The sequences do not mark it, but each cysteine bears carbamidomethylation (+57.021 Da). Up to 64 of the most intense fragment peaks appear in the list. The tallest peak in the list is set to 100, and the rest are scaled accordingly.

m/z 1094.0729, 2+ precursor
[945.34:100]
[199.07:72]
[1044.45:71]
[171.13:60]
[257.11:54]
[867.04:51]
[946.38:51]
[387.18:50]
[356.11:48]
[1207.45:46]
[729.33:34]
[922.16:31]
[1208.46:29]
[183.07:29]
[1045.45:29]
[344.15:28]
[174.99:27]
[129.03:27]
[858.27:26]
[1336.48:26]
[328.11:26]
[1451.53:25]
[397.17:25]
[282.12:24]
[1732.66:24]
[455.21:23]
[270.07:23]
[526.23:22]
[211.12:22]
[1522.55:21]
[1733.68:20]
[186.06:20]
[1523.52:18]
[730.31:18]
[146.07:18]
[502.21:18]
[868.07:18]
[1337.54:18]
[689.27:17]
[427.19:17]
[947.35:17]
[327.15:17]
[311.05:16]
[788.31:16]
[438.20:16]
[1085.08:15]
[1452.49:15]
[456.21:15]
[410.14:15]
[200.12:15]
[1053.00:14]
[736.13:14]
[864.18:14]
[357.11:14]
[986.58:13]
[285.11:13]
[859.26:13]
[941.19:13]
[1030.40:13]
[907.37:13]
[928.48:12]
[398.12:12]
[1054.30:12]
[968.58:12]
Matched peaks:
ion	m/z
a2	171.13
y1	174.99
b2	199.07
b3	270.07
b4	327.15
y3	387.18
a5	427.19
b5-NH3	438.20
b5	455.21
y4	502.21
y6	729.33
y6 iso1	730.31
y7	858.27
y7 iso1	859.26
y15(2+)	867.04
y8	945.34
y8 iso1	946.38
y9	1044.45
y9 iso1	1045.45
parent-H2O(2+)	1085.08
y10	1207.45
y10 iso1	1208.46
y11	1336.48
y11 iso1	1337.54
y12	1451.53
y12 iso1	1452.49
y13	1522.55
y13 iso1	1523.52
y15	1732.66
y15 iso1	1733.68
Hits:
1) VVAGQPLADEYVSENLDLVR - 99%
Monoisotopic mass: 2186.1219 Da
Precursor mass error: +4.3 ppm
Intensity explained: 59%
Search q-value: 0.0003
Protein: C-1-tetrahydrofolate synthase, cytoplasmic (A0A913XLH5)
Residues: 715-734

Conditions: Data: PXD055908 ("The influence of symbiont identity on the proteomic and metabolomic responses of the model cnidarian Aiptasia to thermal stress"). Source species: Exaiptasia diaphana. The proteins had been digested by trypsin. Data were collected with HCD fragmentation on Orbitrap Fusion Lumos. The fragment scans are low resolution (about ±0.5 m/z).